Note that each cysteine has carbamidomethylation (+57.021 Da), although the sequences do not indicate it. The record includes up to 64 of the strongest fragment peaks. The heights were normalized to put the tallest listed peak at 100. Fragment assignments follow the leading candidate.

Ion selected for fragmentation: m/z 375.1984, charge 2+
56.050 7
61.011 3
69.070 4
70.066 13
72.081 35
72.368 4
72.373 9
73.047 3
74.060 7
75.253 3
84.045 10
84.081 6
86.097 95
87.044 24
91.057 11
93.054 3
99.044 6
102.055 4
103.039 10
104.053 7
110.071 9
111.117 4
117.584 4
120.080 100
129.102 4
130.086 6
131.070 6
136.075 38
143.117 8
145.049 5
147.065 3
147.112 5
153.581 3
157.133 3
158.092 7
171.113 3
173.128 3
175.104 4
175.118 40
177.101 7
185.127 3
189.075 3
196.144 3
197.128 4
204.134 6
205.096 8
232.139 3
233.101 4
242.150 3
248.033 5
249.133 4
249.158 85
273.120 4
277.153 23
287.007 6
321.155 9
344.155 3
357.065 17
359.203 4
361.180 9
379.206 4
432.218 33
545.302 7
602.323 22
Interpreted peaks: imm L/I at 86.10, imm F at 120.08, int GI-28 at 143.12, int IA-28 at 157.13, y1-17 at 158.09, int GI at 171.11, y1 at 175.12, a2 at 177.10, int IA at 185.13, b2 at 205.10, int GIA at 242.15, y2-17 at 273.12, y3-17 at 344.16, y3 at 361.18, y4 at 432.22, y5 at 545.30, y6 at 602.32
Ranked matches:
1. FGIAADR [0.99]
Modified residues: none | Chemical formula: C33H52N10O10 | Precursor error: -6.1 ppm | Matched intensity: 45% | Cleavages seen: 5 of 6 | Source protein: Diaminopimelate decarboxylase (lysA, A0A0K2G781) | Residues: 171-177 | Protein's organism: Nitrospira moscoviensis

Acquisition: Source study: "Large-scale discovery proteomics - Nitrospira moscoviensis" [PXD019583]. The biological material was derived from Nitrospira moscoviensis. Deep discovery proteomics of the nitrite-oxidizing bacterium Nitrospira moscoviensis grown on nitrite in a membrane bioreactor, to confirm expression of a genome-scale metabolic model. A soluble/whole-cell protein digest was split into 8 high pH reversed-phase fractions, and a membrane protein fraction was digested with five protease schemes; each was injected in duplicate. Sample conditions: run type: fraction series; strain: M-1; genome: NZ_CP011801.1; material: cells; medium: NOB mineral salts medium with nitrite; setting: membrane bioreactor, steady state; extract: soluble protein fraction, high pH reversed-phase fractionated; fraction: high pH fraction 8. The proteins had been digested by trypsin. Instrument | Q Exactive.